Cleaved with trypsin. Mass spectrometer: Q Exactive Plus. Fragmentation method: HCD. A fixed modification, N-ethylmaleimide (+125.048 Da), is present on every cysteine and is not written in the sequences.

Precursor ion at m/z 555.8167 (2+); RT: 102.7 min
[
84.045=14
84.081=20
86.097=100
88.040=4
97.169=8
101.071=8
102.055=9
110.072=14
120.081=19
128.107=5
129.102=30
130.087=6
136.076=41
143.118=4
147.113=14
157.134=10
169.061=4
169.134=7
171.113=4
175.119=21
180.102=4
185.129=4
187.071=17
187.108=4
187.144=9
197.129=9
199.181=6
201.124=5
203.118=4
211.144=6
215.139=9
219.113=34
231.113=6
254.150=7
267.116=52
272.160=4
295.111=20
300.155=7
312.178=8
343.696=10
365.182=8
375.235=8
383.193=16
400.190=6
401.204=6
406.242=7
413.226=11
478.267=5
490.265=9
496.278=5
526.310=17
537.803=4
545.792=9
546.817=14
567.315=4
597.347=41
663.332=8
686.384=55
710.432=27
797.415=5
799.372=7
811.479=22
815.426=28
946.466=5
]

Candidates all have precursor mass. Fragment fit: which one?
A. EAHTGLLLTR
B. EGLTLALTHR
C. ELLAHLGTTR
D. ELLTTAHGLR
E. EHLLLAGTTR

The answer is EGLTLALTHR, option B. The counts of b and y ions that match are 1 for A, 11 for B, 1 for C, 1 for D and 1 for E.

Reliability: 0.99
Fragment ions:
86.10,L/I immonium
597.35,y5
710.43,y6
811.48,y7
175.12,y1
526.31,y4
187.07,b2
383.19,b4-H2O
84.05,E-H2O immonium
546.82,precursor-H2O++
110.07,H immonium
413.23,y3
102.06,a1
312.18,y2
406.24,y7++
300.16,b3
401.20,b4
496.28,b5-H2O
567.32,b6-H2O
169.06,b2-H2O
272.16,a3